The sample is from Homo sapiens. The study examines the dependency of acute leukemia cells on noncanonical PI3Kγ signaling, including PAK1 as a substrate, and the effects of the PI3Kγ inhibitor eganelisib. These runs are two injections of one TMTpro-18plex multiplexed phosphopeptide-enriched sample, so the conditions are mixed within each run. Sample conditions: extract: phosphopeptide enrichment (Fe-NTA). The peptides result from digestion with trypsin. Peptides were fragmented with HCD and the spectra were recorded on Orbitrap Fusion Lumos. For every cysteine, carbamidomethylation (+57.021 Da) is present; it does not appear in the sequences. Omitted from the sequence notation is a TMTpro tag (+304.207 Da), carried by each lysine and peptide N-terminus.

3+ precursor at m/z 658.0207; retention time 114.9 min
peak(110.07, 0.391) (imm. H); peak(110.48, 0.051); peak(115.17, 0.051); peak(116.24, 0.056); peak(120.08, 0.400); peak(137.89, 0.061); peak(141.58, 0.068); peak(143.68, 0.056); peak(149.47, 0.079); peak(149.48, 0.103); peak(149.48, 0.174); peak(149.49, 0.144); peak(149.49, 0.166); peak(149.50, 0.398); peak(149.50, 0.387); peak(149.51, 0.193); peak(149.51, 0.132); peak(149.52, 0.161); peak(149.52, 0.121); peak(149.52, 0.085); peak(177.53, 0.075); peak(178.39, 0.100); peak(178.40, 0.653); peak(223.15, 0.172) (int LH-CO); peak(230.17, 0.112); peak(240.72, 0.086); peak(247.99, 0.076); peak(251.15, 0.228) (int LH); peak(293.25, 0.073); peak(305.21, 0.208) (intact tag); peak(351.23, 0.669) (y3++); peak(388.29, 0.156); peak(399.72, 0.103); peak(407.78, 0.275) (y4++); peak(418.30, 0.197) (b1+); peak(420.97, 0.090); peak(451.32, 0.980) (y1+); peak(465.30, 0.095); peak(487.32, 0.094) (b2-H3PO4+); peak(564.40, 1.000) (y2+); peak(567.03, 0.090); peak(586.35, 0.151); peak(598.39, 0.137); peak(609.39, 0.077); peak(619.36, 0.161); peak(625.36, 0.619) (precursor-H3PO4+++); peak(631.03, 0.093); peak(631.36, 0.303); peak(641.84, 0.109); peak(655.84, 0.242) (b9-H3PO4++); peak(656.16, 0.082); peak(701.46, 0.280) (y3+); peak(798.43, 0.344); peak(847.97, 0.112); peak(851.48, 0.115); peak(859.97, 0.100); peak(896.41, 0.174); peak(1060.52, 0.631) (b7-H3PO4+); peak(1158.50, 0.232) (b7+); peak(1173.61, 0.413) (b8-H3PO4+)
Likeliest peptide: IS(ph)M(ox)PDVDLHLK
Conf.: 99%
Formula: C72[13C]14H145N16[15N]4O27PS
Calculated monoisotopic mass: 1971.0397 Da
Precursor mass error: +0.3 ppm
Share of listed intensity explained: 50%
Bonds covered: 5 of 10
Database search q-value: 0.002
From protein: Neuroblast differentiation-associated protein AHNAK (AHNAK, Q09666)
Taxon: Homo sapiens
Observed mass: 1971.040 Da